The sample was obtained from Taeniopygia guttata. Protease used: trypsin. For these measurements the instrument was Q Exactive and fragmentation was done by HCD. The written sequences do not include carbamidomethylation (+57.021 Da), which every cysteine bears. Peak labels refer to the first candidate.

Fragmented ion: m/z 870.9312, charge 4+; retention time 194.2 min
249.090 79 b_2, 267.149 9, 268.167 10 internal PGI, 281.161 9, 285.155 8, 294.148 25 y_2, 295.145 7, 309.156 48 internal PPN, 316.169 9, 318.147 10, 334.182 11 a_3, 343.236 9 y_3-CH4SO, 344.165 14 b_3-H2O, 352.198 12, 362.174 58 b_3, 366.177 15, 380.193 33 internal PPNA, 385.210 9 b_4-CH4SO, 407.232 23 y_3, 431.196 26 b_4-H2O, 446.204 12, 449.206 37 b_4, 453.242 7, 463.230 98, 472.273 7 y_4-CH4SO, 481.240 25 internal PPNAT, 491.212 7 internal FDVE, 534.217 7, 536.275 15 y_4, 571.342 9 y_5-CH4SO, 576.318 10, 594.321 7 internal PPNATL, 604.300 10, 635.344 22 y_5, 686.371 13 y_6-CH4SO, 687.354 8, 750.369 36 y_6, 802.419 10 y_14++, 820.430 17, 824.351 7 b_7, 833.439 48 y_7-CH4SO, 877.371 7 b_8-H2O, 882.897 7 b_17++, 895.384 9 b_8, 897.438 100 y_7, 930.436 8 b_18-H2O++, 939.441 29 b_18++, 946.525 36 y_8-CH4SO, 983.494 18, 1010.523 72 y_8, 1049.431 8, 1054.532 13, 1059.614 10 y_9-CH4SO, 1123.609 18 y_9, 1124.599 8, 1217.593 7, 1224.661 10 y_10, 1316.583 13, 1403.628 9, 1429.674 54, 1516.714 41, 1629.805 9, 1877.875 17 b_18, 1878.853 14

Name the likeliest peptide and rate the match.
M[Oxidation]TISPDYAYGSTGHPGIIPPNATLIFDVELM[Oxidation]K
How sure: secure, 99%
Not ruled out: none in contention

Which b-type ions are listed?
b2, b3, b4, b7, b8, b17 and b18.

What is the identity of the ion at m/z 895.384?
At m/z 895.384 the ion is b_8, which denotes the first 8 residues (MTISPDYA), charge 1+.

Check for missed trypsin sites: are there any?
No.

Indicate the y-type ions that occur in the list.
y2, y3, y4, y5, y6, y7, y8, y9, y10 and y14.